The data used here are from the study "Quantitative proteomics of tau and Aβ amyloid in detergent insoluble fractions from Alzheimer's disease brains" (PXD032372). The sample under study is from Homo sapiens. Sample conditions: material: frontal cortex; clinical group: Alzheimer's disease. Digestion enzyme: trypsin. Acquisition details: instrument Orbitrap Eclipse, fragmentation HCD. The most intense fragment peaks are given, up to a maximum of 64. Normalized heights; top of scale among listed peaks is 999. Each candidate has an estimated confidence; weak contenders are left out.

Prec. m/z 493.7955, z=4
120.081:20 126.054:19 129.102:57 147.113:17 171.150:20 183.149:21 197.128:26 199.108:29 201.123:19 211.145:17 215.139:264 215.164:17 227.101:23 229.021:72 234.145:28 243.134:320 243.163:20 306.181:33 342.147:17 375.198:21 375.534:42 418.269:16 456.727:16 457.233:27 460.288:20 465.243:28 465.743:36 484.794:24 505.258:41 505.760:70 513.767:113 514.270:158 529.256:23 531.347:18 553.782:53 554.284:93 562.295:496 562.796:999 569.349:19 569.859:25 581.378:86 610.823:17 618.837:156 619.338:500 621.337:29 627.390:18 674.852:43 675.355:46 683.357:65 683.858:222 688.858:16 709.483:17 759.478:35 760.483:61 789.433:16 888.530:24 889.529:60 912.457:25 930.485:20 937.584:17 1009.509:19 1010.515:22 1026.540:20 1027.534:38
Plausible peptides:
1. TSLHSIPVTVEVKPVLPR | 60%
2. anything else | 40%
Peaks accounted for: y5 = 581.378; y6 = 709.483; y8 = 937.584; y10^2 = 569.349; y8-H2O^2 = 460.288; b6-H2O = 621.337